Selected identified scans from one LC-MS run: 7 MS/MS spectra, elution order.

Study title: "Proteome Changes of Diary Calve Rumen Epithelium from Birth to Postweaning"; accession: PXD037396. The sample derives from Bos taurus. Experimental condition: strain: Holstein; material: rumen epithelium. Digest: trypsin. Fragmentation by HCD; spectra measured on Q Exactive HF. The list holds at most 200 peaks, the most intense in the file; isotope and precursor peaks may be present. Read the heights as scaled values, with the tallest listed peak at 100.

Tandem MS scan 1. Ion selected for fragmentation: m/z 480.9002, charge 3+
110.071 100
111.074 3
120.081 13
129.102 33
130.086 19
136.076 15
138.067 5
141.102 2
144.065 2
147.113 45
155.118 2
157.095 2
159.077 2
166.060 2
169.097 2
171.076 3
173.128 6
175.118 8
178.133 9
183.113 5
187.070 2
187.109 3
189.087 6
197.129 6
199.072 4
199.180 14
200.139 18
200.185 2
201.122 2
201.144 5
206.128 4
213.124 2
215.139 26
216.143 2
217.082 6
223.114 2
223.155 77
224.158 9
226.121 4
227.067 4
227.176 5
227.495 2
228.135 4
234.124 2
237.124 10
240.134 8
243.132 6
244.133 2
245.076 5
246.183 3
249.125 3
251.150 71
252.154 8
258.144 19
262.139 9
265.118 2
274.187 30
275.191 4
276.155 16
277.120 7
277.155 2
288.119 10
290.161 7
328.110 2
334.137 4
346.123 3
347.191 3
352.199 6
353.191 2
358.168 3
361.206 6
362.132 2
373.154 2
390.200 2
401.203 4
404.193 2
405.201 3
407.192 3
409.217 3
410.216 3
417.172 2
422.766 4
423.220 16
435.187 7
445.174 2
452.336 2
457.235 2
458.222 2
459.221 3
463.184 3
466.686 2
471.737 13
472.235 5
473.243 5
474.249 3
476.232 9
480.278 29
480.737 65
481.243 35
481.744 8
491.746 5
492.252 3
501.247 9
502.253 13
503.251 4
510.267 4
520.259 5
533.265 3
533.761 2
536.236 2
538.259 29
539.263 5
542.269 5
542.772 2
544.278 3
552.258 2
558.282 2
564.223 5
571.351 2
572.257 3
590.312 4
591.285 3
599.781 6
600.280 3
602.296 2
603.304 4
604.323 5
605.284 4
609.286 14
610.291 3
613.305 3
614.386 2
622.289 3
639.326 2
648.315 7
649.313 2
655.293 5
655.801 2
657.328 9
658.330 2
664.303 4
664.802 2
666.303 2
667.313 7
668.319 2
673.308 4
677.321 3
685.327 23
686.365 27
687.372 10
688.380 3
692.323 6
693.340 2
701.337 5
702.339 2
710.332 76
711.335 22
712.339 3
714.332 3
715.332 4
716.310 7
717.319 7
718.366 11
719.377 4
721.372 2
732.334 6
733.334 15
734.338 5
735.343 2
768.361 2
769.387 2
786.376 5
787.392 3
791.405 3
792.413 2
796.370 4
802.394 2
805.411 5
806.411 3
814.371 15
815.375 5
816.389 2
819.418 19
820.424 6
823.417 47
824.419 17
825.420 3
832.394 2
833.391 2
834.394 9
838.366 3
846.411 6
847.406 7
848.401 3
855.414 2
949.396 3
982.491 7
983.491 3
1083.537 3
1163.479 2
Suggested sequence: LEDTYTNKDVDK
Estimated probability: 99%
Bond coverage: 11 of 11; Protein match: Hydroxymethylglutaryl-CoA synthase, mitochondrial (HMGCS2, Q2KIE6); Species: Bos taurus; Residues the ladder does not order: none
Annotated peaks: 129.102 y1-H2O, 130.086 y1-NH3, 136.076 immonium Y, 147.113 y1, 215.139 a2, 216.143 a2 iso1, 243.132 b2, 244.133 b2 iso1, 262.139 y2, 358.168 b3, 361.206 y3, 401.203 y7-H2O^2, 410.216 y7^2, 458.222 y4-H2O, 476.232 y4, 491.746 y8^2, 492.252 y8^2 iso1, 533.265 y9-H2O^2, 542.269 y9^2, 542.772 y9^2 iso1, 599.781 y10^2, 600.280 y10^2 iso1, 604.323 y5, 655.293 y11-H2O^2, 664.303 y11^2, 664.802 y11^2 iso1, 701.337 y6-NH3, 702.339 y6-NH3 iso1, 718.366 y6, 802.394 y7-NH3, 819.418 y7, 820.424 y7 iso1, 982.491 y8, 983.491 y8 iso1, 1083.537 y9
Probably mixed in: HLTGEFEK, 2+, precursor 480.74. Ions: 251.150 b2, 276.155 y2, 352.199 b3, 409.217 b4, 423.220 y3, 538.259 b5, 609.286 y5, 685.327 b6, 710.332 y6, 814.371 b7, 823.417 y7

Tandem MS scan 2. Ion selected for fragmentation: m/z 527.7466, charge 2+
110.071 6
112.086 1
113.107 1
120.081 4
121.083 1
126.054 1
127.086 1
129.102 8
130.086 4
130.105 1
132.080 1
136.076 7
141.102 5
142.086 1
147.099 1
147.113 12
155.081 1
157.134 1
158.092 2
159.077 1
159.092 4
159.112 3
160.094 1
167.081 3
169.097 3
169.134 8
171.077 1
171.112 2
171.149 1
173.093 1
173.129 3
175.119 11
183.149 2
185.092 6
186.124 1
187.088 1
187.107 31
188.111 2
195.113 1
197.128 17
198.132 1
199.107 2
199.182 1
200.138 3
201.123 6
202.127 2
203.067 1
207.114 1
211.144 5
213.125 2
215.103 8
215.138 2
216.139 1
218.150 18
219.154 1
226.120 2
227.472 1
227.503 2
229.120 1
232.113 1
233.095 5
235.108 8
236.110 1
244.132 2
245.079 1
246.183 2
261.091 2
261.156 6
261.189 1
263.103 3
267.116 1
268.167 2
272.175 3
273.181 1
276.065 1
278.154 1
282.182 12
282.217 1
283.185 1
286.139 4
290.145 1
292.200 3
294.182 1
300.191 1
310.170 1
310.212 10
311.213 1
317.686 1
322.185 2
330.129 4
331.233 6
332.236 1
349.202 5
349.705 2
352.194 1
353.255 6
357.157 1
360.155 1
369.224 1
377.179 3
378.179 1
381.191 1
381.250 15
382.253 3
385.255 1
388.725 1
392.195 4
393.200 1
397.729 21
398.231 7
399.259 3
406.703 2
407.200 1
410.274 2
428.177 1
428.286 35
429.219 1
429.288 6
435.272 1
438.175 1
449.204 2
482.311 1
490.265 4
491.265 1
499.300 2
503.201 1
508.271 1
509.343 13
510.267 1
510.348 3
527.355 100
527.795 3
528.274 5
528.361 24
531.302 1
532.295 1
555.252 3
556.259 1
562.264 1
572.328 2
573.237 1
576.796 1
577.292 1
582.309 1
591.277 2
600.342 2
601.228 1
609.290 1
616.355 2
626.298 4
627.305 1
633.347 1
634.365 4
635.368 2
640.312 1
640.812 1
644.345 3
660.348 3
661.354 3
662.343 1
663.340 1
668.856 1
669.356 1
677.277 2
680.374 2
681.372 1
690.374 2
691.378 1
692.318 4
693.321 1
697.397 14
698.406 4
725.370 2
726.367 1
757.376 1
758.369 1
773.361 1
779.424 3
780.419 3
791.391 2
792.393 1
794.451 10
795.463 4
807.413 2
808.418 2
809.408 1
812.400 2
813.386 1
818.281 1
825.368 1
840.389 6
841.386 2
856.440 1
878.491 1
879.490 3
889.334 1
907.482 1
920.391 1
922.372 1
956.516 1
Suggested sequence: DVDVAYMNK
Estimated probability: 99%
Bond coverage: 7 of 8; Protein match: Keratin, type II cytoskeletal 7 (KRT7, Q29S21); Species: Bos taurus; Residues the ladder does not order: D1-V2
Annotated peaks: 129.102 y1-H2O, 130.086 y1-NH3, 130.105 y1-H2O iso1, 136.076 immonium Y, 147.113 y1, 187.107 a2, 188.111 a2 iso1, 215.103 b2, 244.132 y2-NH3, 261.156 y2, 330.129 b3, 392.195 y3, 393.200 y3 iso1, 555.252 y4, 556.259 y4 iso1, 626.298 y5, 627.305 y5 iso1, 725.370 y6, 726.367 y6 iso1, 840.389 y7, 841.386 y7 iso1

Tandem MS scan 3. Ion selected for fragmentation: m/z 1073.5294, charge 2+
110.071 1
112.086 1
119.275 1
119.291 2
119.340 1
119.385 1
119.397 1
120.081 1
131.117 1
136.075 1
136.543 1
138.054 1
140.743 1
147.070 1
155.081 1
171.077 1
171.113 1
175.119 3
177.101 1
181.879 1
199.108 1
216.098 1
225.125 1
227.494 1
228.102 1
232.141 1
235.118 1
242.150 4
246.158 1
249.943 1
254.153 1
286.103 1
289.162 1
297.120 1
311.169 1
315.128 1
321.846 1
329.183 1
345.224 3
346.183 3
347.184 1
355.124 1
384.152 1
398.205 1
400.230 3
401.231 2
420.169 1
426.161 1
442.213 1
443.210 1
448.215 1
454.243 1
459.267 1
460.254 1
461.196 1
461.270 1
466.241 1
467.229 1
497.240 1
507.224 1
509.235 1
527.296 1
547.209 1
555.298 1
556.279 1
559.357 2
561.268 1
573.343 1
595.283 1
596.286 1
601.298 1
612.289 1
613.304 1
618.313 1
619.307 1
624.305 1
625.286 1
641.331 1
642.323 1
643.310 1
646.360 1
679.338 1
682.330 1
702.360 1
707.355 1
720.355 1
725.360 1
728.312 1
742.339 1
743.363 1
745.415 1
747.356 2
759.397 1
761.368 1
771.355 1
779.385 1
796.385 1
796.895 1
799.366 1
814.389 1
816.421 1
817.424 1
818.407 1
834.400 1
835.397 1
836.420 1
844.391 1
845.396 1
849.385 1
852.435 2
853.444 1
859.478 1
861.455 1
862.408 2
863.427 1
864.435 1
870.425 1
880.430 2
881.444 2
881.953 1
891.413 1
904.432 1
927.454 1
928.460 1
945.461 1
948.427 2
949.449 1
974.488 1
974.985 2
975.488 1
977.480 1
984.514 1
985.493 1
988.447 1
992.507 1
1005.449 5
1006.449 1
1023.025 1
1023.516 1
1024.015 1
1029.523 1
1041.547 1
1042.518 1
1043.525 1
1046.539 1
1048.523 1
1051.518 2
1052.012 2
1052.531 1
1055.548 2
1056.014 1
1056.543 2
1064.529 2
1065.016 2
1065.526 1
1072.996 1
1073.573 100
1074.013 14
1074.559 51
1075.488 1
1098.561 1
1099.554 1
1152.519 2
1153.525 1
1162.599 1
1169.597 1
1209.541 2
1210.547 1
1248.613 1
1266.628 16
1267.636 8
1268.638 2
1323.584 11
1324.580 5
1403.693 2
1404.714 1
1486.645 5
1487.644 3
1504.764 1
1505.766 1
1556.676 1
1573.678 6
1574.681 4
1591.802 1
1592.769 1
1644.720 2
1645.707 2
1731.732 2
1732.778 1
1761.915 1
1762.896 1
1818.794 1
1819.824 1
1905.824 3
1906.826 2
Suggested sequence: TPWGLSTHPAGGPAPTPSTGTR
Estimated probability: 99%
Bond coverage: 15 of 21; Protein match: NADH:ubiquinone oxidoreductase subunit V3 (NDUFV3, A0A3Q1N7L1); Species: Bos taurus; Residues the ladder does not order: P13-A14, P15-T16, P17-T21
Annotated peaks: 110.071 immonium H, 112.086 immonium R-NH3, 171.113 a2, 175.119 y1, 199.108 b2, 442.213 b4, 454.243 internal-PWGL, 527.296 a5, 555.298 b5, 601.298 y6-NH3, 618.313 y6, 624.305 b6-H2O, 642.323 b6, 702.360 y15^2, 725.360 b7-H2O, 743.363 b7, 796.385 y17^2, 816.421 y8, 817.424 y8 iso1, 852.435 a8, 853.444 a8 iso1, 862.408 b8-H2O, 870.425 y9-NH3, 880.430 b8, 974.488 y20^2, 974.985 y20^2 iso1, 975.488 y20^2 iso2, 977.480 b9, 984.514 y10, 1023.025 y21^2, 1041.547 y11, 1048.523 b10, 1064.529 p-H2O^2, 1065.016 p-NH3^2, 1065.526 p-NH3^2 iso1, 1098.561 y12, 1169.597 y13, 1248.613 y14-H2O, 1266.628 y14, 1267.636 y14 iso1, 1268.638 y14 iso2, 1403.693 y15, 1504.764 y16, 1505.766 y16 iso1, 1591.802 y17, 1761.915 y19
Probably mixed in: LQSSSASYGGGFGGGSC[Carbamidomethyl]QLGGGR, 2+, precursor 1073.97. Ions: 232.141 y2, 242.150 b2, 289.162 y3, 329.183 b3, 346.183 y4, 459.267 y5, 747.356 y7, 891.413 y9, 1152.519 y12, 1209.541 y13, 1323.584 y15, 1573.678 y17, 1644.720 y18, 1818.794 y20, 1905.824 y21

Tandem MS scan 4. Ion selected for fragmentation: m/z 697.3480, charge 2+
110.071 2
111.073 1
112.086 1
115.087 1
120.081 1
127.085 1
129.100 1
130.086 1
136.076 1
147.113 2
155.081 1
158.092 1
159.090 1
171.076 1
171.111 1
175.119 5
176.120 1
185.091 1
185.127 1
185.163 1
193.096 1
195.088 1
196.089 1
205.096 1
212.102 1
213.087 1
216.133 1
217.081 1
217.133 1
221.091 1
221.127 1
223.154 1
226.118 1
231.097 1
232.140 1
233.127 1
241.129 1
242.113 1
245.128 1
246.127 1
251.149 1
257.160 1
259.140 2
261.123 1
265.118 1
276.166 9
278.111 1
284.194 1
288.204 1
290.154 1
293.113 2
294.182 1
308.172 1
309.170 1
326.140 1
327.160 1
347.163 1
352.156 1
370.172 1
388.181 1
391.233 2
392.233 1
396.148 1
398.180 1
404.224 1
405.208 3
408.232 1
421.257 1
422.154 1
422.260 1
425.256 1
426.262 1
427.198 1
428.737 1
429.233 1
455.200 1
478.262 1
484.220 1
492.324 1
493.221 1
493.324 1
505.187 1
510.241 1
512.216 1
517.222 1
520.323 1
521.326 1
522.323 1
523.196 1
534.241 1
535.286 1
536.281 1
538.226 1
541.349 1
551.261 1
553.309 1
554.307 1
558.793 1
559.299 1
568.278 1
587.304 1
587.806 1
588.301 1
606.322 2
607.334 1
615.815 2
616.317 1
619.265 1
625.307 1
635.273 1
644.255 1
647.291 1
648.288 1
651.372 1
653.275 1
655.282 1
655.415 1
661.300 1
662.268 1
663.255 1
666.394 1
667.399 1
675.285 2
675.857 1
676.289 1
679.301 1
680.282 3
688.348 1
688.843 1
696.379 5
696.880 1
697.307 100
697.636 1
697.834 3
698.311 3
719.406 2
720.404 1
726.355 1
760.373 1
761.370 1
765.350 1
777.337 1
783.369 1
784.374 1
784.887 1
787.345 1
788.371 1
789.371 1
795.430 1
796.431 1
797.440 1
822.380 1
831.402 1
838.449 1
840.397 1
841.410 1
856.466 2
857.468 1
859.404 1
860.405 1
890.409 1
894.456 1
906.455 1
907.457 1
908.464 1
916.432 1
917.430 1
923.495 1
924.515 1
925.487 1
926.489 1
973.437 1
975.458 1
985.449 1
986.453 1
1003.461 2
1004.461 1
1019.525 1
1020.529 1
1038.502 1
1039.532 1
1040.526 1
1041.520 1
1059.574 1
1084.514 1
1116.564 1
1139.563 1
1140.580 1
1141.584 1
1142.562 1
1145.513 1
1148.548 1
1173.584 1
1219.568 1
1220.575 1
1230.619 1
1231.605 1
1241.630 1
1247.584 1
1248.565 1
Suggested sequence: YGGPYHIAGSPFK
Estimated probability: 99%
Bond coverage: 12 of 12; Residues the ladder does not order: none
Annotated peaks: 110.071 immonium H, 111.073 immonium H iso1, 120.081 immonium F, 129.100 y1-H2O, 130.086 y1-NH3, 136.076 immonium Y, 147.113 y1, 193.096 a2, 212.102 internal-GGP, 221.091 b2, 242.113 internal-GSP, 278.111 b3, 294.182 y2, 391.233 y3, 392.233 y3 iso1, 398.180 internal-PYH, 428.737 y8^2, 455.200 internal-GPYH, 478.262 y4, 493.221 b10-H2O^2, 535.286 y5, 538.226 b5, 558.793 y10^2, 559.299 y10^2 iso1, 587.304 y11^2, 587.806 y11^2 iso1, 606.322 y6, 615.815 y12^2, 616.317 y12^2 iso1, 647.291 a6, 675.285 b6, 676.289 b6 iso1, 688.348 p-H2O^2, 688.843 p-H2O^2 iso1, 719.406 y7, 720.404 y7 iso1, 760.373 a7, 761.370 a7 iso1, 788.371 b7, 789.371 b7 iso1, 838.449 y8-H2O, 856.466 y8, 857.468 y8 iso1, 859.404 b8, 860.405 b8 iso1, 916.432 b9, 917.430 b9 iso1, 985.449 b10-H2O, 986.453 b10-H2O iso1, 1003.461 b10, 1004.461 b10 iso1, 1019.525 y9, 1020.529 y9 iso1, 1230.619 y12, 1247.584 b12

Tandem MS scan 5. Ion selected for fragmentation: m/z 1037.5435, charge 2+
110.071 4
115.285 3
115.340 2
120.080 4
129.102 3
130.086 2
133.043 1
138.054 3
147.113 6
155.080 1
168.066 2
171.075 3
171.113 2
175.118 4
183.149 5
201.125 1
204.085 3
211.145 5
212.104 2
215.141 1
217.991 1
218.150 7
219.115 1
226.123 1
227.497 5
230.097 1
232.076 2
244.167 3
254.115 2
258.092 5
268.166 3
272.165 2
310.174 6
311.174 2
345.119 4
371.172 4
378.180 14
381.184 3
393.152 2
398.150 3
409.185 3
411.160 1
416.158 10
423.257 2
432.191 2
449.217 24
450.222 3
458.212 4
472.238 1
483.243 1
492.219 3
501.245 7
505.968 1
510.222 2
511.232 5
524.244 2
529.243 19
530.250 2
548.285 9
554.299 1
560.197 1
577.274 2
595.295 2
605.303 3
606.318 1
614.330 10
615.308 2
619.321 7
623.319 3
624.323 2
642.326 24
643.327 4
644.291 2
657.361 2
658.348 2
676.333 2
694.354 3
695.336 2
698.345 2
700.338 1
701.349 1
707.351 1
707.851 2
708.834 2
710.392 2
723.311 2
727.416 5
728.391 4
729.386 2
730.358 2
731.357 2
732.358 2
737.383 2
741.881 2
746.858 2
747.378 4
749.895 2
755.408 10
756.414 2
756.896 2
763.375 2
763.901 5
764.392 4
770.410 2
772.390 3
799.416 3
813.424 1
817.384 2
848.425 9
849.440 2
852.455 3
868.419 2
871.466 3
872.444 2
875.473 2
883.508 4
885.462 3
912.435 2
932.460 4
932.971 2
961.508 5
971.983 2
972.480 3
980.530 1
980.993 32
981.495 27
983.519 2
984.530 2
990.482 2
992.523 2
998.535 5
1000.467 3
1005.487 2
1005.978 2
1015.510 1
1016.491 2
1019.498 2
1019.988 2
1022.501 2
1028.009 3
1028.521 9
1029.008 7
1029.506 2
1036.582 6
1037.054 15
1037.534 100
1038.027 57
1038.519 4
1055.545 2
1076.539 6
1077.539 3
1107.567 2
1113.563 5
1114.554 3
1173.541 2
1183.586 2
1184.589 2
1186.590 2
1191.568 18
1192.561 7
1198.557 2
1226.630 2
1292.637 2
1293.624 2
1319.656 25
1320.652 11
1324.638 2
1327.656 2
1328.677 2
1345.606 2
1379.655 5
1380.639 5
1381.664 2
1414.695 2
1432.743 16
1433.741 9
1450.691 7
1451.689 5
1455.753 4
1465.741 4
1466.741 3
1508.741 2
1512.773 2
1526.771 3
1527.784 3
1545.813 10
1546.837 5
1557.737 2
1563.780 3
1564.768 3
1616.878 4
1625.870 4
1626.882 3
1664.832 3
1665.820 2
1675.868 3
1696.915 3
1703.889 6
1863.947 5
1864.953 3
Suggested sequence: IPC[Carbamidomethyl]SALLKDDITQAVAC[Carbamidomethyl]AK
Estimated probability: 99%
Bond coverage: 18 of 18; Residues the ladder does not order: none
Annotated peaks: 129.102 y1-H2O, 130.086 y1-NH3, 133.043 immonium C(cam), 147.113 y1, 171.113 internal-AV, 183.149 a2, 201.125 y2-NH3, 211.145 b2, 215.141 internal-IT, 218.150 y2, 230.097 internal-PC[Carbamidomethyl]-CO, 232.076 internal-AC[Carbamidomethyl], 258.092 internal-PC[Carbamidomethyl], 371.172 b3, 378.180 y3, 416.158 internal-PC[Carbamidomethyl]SA, 432.191 y4-NH3, 449.217 y4, 450.222 y4 iso1, 458.212 b4, 472.238 internal-LKDD, 501.245 a5, 511.232 b5-H2O, 529.243 b5, 530.250 b5 iso1, 548.285 y5, 605.303 b11-NH3^2, 614.330 a6, 619.321 y6, 642.326 b6, 643.327 b6 iso1, 727.416 a7, 728.391 b13^2, 730.358 y7-NH3, 747.378 y7, 755.408 b7, 756.414 b7 iso1, 763.901 b14^2, 813.424 b15^2, 848.425 y8, 852.455 y16^2, 883.508 b8, 932.460 y17^2, 961.508 y9, 971.983 y18-H2O^2, 972.480 y18-NH3^2, 980.530 b9-H2O, 980.993 y18^2, 981.495 y18^2 iso1, 998.535 b9, 1028.521 p-H2O^2, 1029.008 p-NH3^2, 1029.506 p-NH3^2 iso1, 1037.534 p^2, 1038.027 p^2 iso1, 1076.539 y10, 1077.539 y10 iso1, 1113.563 b10, 1173.541 y11-H2O, 1191.568 y11, 1226.630 b11, 1319.656 y12, 1320.652 y12 iso1, 1432.743 y13, 1433.741 y13 iso1, 1455.753 b13, 1526.771 b14, 1527.784 b14 iso1, 1545.813 y14, 1616.878 y15, 1625.870 b15, 1626.882 b15 iso1, 1696.915 b16, 1703.889 y16, 1863.947 y17, 1864.953 y17 iso1

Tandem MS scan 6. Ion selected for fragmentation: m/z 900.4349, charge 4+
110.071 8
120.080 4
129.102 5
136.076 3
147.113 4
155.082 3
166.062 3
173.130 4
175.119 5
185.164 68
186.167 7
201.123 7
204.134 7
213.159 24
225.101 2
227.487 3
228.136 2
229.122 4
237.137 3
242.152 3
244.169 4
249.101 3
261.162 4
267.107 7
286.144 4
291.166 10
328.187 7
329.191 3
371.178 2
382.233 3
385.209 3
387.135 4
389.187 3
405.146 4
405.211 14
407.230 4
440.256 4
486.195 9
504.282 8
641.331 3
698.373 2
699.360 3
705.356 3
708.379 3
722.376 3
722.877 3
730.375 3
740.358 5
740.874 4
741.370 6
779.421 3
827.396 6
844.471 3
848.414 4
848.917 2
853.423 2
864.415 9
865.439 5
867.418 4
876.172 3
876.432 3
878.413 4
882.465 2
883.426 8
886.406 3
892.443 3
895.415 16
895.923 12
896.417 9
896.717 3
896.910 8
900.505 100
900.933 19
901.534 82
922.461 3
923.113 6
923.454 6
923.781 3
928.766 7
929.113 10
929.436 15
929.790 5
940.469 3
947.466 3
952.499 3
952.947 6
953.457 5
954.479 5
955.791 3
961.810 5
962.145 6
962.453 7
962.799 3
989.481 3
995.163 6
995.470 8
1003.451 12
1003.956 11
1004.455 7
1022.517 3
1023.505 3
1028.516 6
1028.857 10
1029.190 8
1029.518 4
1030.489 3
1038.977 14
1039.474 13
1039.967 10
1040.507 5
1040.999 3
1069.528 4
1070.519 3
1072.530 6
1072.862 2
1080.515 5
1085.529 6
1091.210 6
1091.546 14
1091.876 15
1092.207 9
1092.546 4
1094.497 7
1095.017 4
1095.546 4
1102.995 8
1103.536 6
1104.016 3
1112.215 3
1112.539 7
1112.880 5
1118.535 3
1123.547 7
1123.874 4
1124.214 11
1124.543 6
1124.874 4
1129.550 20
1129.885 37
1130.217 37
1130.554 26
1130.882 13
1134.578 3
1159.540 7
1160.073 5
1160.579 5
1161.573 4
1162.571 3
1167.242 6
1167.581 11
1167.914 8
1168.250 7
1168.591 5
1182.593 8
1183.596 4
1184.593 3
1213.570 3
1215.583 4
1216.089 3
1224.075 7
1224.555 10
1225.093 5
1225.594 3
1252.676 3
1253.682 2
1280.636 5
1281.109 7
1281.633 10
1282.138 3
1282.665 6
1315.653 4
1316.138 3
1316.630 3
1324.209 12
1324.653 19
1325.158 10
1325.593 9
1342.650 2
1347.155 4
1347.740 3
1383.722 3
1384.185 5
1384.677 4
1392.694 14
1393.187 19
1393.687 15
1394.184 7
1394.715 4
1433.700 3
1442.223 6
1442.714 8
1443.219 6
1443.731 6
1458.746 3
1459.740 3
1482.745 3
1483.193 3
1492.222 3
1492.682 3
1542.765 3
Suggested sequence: VLDGMTVVHSIELQATDGHDRPFTDC[Carbamidomethyl]SIVNSGK
Estimated probability: 99%
Bond coverage: 24 of 32; Protein match: Peptidyl-prolyl cis-trans isomerase C (PPIC, Q08E11); Species: Bos taurus; Residues the ladder does not order: T6-V7, G18-D20, R21-F23, T24-D25, C26-I28
Annotated peaks: 110.071 immonium H, 120.080 immonium F, 129.102 y1-H2O, 147.113 y1, 173.130 internal-TV-CO, 185.164 a2, 186.167 a2 iso1, 201.123 internal-TV, 204.134 y2, 213.159 b2, 225.101 internal-HS, 237.137 internal-VH, 242.152 internal-LQ, 291.166 y3, 328.187 b3, 329.191 b3 iso1, 385.209 b4, 389.187 internal-GMTV, 405.146 internal-DGMT, 405.211 y4, 504.282 y5, 641.331 b12^2, 740.874 y13^2, 741.370 y13^2 iso1, 864.415 y8, 886.406 y16-H2O^2, 895.415 y16^2, 895.923 y16^2 iso1, 928.766 y25^3, 952.499 b9, 952.947 y17^2, 953.457 y17^2 iso1, 961.810 y26^3, 962.145 y26^3 iso1, 1003.451 y18^2, 1003.956 y18^2 iso1, 1004.455 y18^2 iso2, 1028.516 y28^3, 1028.857 y28^3 iso1, 1029.190 y28^3 iso2, 1029.518 y28^3 iso3, 1038.977 y19^2, 1039.474 y19^2 iso1, 1039.967 y19^2 iso2, 1080.515 y10, 1091.210 y30^3, 1091.546 y30^3 iso1, 1091.876 y30^3 iso2, 1092.207 y30^3 iso3, 1094.497 y20-NH3^2, 1102.995 y20^2, 1103.536 b30^3, 1129.550 y31^3, 1129.885 y31^3 iso1, 1130.217 y31^3 iso2, 1130.554 y31^3 iso3, 1159.540 y21^2, 1167.242 y32^3, 1167.581 y32^3 iso1, 1167.914 y32^3 iso2, 1168.250 y32^3 iso3, 1224.075 y22^2, 1280.636 y23^2, 1281.633 b12, 1394.715 b13, 1433.700 y26-NH3^2, 1482.745 y27-H2O^2, 1483.193 b27-NH3^2

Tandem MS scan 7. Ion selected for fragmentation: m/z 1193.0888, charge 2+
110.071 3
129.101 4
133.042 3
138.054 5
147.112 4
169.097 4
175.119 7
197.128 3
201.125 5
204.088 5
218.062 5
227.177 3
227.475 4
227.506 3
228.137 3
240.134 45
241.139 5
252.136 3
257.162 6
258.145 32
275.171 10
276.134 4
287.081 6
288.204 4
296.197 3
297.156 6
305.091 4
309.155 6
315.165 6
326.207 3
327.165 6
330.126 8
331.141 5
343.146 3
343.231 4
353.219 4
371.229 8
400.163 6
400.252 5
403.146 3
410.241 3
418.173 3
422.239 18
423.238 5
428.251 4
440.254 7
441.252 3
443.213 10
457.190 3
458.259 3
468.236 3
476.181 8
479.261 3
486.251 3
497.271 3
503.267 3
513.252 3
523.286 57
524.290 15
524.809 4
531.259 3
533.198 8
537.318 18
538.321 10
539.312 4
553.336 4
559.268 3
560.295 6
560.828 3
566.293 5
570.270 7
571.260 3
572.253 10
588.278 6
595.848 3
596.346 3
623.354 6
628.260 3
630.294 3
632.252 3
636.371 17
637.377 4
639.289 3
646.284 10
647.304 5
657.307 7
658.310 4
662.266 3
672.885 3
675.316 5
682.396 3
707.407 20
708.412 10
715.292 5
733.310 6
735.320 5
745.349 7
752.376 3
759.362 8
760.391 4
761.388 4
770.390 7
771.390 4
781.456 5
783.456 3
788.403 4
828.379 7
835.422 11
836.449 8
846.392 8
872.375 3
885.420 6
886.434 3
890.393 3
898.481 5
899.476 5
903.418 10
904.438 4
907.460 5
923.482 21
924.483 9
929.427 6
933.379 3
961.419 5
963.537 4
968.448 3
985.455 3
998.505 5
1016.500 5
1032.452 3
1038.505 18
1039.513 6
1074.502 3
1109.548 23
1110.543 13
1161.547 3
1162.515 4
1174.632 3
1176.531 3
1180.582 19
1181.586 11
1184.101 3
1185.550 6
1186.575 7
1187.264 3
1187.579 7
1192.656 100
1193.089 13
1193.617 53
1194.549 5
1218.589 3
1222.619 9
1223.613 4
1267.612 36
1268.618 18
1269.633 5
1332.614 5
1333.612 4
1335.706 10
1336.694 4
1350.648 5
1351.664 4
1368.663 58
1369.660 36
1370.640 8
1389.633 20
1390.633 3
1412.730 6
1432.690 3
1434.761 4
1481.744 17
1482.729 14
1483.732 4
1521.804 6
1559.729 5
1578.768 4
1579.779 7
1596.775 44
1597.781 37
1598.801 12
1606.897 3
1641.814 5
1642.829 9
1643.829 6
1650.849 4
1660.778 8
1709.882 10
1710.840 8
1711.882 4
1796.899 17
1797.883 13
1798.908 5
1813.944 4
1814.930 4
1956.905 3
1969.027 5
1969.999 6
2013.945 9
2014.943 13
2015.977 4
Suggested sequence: GSLLGC[Carbamidomethyl]SIDITSAADSEAITFQK with an M+1 precursor
Estimated probability: 90%
Bond coverage: 20 of 22; Residues the ladder does not order: G1-L3
Annotated peaks: 129.101 y1-H2O, 133.042 immonium C(cam), 147.112 y1, 227.177 internal-LL, 240.134 b3-H2O, 241.139 b3-H2O iso1, 257.162 y2-H2O, 258.145 b3, 275.171 y2, 276.134 internal-FQ, 287.081 internal-GC[Carbamidomethyl]S-H2O, 305.091 internal-GC[Carbamidomethyl]S, 331.141 internal-LGC[Carbamidomethyl], 343.231 a4, 353.219 b4-H2O, 371.229 b4, 400.252 a5, 403.146 internal-ADSE, 410.241 b5-H2O, 418.173 internal-LGC[Carbamidomethyl]S, 422.239 y3, 423.238 y3 iso1, 428.251 b5, 476.181 internal-C[Carbamidomethyl]SID, 523.286 y4, 524.290 y4 iso1, 570.270 b6-H2O, 588.278 b6, 636.371 y5, 637.377 y5 iso1, 657.307 b7-H2O, 658.310 b7-H2O iso1, 675.316 b7, 707.407 y6, 708.412 y6 iso1, 770.390 b8-H2O, 771.390 b8-H2O iso1, 788.403 b8, 836.449 y7, 885.420 b9-H2O, 903.418 b9, 923.482 y8, 924.483 y8 iso1, 998.505 b10-H2O, 1016.500 b10, 1038.505 y9, 1039.513 y9 iso1, 1109.548 y10, 1110.543 y10 iso1, 1180.582 y11, 1181.586 y11 iso1, 1186.575 b12-H2O, 1187.579 b12-H2O iso1, 1267.612 y12, 1268.618 y12 iso1, 1350.648 y13-H2O, 1368.663 y13, 1369.660 y13 iso1, 1481.744 y14, 1578.768 y15-H2O, 1579.779 y15-H2O iso1, 1596.775 y15, 1597.781 y15 iso1, 1796.899 y17, 1956.905 y18, 2013.945 y19, 2014.943 y19 iso1